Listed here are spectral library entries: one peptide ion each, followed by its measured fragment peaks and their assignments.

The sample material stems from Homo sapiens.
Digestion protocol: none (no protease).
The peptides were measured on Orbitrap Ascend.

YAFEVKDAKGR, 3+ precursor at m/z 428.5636
picco 111.044: 7 | picco 120.081: 4 (imm(F)) | picco 129.055: 4 | picco 129.102: 6 | picco 133.086: 20 | picco 136.076: 16 (imm(Y))
picco 145.097: 4 | picco 149.045: 17 | picco 151.097: 3 | picco 155.070: 3 | picco 173.081: 45 | picco 177.112: 7
picco 191.118: 4 | picco 195.123: 7 | picco 199.097: 2 | picco 207.113: 8 (a2) | picco 208.954: 4 | picco 217.107: 18
picco 232.141: 3 (y2) | picco 239.149: 10 | picco 243.122: 2 | picco 249.124: 2 | picco 261.134: 2 | picco 277.119: 3
picco 283.176: 5 | picco 287.149: 5 | picco 305.160: 3 | picco 323.170: 3 | picco 324.987: 5 | picco 331.176: 4
picco 334.142: 3 | picco 341.018: 98 | picco 342.998: 3 | picco 347.204: 2 | picco 349.184: 8 | picco 349.672: 3
picco 352.152: 22 | picco 359.029: 54 | picco 367.196: 4 | picco 371.260: 5 | picco 372.228: 2 | picco 375.201: 3
picco 395.184: 4 | picco 411.223: 100 | picco 414.191: 7 | picco 431.273: 3 (y4) | picco 442.752: 2 (y8-H2O²⁺) | picco 451.757: 3 (y8²⁺)
picco 463.723: 2 | picco 525.737: 3 | picco 534.742: 5 | picco 546.300: 4 (y5) | picco 556.754: 5 | picco 561.258: 2
picco 570.260: 3 | picco 592.277: 3 (b5-H2O) | picco 667.354: 3 | picco 674.395: 4 (y6) | picco 681.518: 4 | picco 698.335: 3
picco 773.465: 9 (y7) | picco 1049.573: 24 (y9) | picco 1120.610: 17 (y10) | picco 1284.590: 10
Confidence: 99%

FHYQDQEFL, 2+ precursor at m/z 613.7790
picco 110.072: 6 (imm(H)) | picco 118.123: 4 | picco 120.081: 100 (imm(F)) | picco 127.949: 2 | picco 129.103: 3 | picco 132.102: 8 (y1)
picco 136.076: 9 (imm(Y)) | picco 139.288: 2 | picco 142.939: 3 | picco 166.087: 17 | picco 167.082: 2 | picco 173.128: 5
picco 182.082: 3 | picco 187.108: 13 | picco 201.124: 7 | picco 217.082: 5 | picco 231.114: 7 | picco 244.094: 3 (int. QD)
picco 277.119: 14 (int. EF) | picco 279.171: 25 (y2) | picco 282.182: 4 | picco 285.135: 17 (b2) | picco 310.716: 3 | picco 319.112: 8
picco 378.341: 3 | picco 393.210: 4 | picco 401.165: 5 (b6-H2O²⁺) | picco 414.199: 3 | picco 418.268: 4 | picco 448.198: 10 (b3)
picco 466.193: 4 | picco 498.149: 4 | picco 567.280: 6 | picco 576.257: 8 (b4) | picco 596.304: 14 | picco 664.259: 6
picco 683.287: 4 | picco 691.286: 15 (b5) | picco 708.313: 9 | picco 730.840: 4 | picco 734.347: 20 | picco 810.416: 8
picco 818.675: 5 | picco 819.343: 24 (b6) | picco 847.436: 25 | picco 916.458: 11 | picco 921.406: 6 | picco 930.375: 7 (b7-H2O)
picco 931.362: 8 (b7-NH3) | picco 934.467: 14 | picco 948.385: 96 (b7) | picco 1035.500: 7 | picco 1063.507: 28 | picco 1070.705: 5
picco 1095.458: 16 (b8) | picco 1112.904: 6
Confidence: 99%

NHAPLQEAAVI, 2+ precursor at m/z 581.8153
picco 110.071: 18 (imm(H)) | picco 120.081: 4 | picco 122.071: 3 | picco 132.102: 3 (y1) | picco 136.076: 6 | picco 178.134: 4
picco 179.093: 3 | picco 182.081: 3 | picco 183.113: 3 | picco 185.165: 3 | picco 195.088: 5 | picco 197.104: 7
picco 201.124: 5 | picco 207.088: 5 | picco 208.072: 12 | picco 223.155: 7 | picco 225.098: 100 | picco 231.171: 8 (y2)
picco 249.160: 3 | picco 251.114: 8 | picco 251.151: 8 | picco 260.116: 2 | picco 286.141: 3 | picco 296.136: 5
picco 320.172: 6 | picco 323.146: 3 (b3) | picco 329.102: 3 | picco 336.168: 3 | picco 338.182: 39 | picco 357.176: 3
picco 364.200: 3 | picco 370.143: 3 | picco 379.135: 3 | picco 395.204: 4 | picco 423.199: 5 | picco 440.189: 7
picco 450.174: 9 | picco 464.225: 9 | picco 468.185: 29 | picco 474.212: 3 | picco 492.220: 23 | picco 494.238: 4
picco 510.231: 42 | picco 522.232: 7 | picco 533.279: 4 (b5) | picco 535.263: 9 | picco 536.253: 6 | picco 546.236: 3
picco 553.273: 68 | picco 563.258: 37 | picco 564.412: 14 | picco 606.788: 2 | picco 610.318: 2 (int. PLQEAA) | picco 680.334: 6
picco 717.396: 4 | picco 735.270: 6 | picco 780.407: 3 | picco 790.385: 27 (b7) | picco 861.422: 31 (b8) | picco 932.458: 51 (b9)
picco 960.514: 3 | picco 1031.529: 6 (b10) | picco 1073.553: 3 | picco 1161.615: 11
Confidence: 98%